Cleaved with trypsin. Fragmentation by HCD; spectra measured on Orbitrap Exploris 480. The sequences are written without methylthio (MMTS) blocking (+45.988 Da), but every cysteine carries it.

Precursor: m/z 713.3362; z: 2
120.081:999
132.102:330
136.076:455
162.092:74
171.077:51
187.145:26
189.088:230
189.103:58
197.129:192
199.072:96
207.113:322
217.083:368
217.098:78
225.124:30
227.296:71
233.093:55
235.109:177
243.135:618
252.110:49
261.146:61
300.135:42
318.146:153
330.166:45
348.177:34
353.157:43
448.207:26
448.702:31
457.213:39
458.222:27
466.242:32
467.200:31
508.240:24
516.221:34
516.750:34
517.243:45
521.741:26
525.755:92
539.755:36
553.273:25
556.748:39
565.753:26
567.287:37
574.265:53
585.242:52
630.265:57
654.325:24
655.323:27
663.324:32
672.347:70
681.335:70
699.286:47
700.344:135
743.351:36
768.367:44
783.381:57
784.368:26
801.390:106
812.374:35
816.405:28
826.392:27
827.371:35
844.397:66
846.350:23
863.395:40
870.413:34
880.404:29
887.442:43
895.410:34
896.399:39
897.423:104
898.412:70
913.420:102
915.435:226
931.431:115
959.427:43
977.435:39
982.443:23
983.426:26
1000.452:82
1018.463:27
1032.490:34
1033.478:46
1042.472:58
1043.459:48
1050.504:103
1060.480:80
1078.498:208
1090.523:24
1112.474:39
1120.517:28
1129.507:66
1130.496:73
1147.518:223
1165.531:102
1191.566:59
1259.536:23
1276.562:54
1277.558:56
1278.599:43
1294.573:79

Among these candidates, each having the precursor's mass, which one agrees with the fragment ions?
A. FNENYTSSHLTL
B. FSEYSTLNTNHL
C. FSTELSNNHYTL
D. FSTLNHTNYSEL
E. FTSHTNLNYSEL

Answer: D
Matches among the b and y ions: 3 for A, 6 for B, 6 for C, 17 for D and 13 for E.

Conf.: almost certain
Explained peaks:
- imm. F, 120.081
- y1, 132.102
- imm. Y, 136.076
- internal ST-H2O, 171.077
- internal ST, 189.088
- internal SE-H2O, 199.072
- a2, 207.113
- internal SE, 217.083
- b2-H2O, 217.098
- b2, 235.109
- y2-H2O, 243.135
- internal NH, 252.110
- y2, 261.146
- b3-H2O, 318.146
- y3-H2O, 330.166
- y3, 348.177
- internal NHT, 353.157
- b8(2+), 458.222
- internal TLNH, 466.242
- internal NHTN, 467.200
- internal HTNY, 516.221
- b9(2+), 539.755
- b10-H2O(2+), 574.265
- a6, 672.347
- b6, 700.344
- b7-H2O, 783.381
- b7-NH3, 784.368
- b7, 801.390
- y7, 863.395
- a8, 887.442
- b8-H2O, 897.423
- b8-NH3, 898.412
- b8, 915.435
- y8-H2O, 959.427
- y8, 977.435
- a9, 1050.504
- b9-H2O, 1060.480
- b9, 1078.498
- y9, 1090.523
- b10-H2O, 1147.518
- b10, 1165.531
- y10, 1191.566
- b11-H2O, 1276.562
- b11-NH3, 1277.558
- y11, 1278.599
- b11, 1294.573